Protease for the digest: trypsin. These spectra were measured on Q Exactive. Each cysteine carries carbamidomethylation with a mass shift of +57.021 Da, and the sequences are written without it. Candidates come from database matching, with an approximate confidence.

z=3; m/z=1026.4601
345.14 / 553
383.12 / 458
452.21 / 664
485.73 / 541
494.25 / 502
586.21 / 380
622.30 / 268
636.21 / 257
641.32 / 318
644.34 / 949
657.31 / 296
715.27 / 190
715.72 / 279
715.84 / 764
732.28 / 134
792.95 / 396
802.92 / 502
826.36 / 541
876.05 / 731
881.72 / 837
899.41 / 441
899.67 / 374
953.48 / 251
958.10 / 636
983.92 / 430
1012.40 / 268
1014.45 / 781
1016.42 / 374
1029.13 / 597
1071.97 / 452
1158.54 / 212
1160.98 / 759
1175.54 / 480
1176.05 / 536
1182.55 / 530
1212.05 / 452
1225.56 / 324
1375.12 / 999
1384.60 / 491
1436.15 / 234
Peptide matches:
- VDNALQSGNSQESVTEQDSKDSTYSLSST (confidence 90%)
Mods: none | Molecular formula: C123H197N35O57 | Theoretical neutral mass: 3076.3593 Da | Backbone bonds with an ion: 7 of 28 | Neutral mass: 3076.358 Da | Termini: one end was not made by the enzyme | Order taken from the database: V1-N3, A4-Q6, S7-N9, S10-D18, S19-T23, S25-S27, S28-T29
Marked peaks: 1375.12 y26(2+) | 494.25 y5 | 1175.54 y11 | 899.41 b9 | 1225.56 b12-18 | 641.32 b6 | 657.31 y6 | 1436.15 b27(2+) | 1158.54 y11-17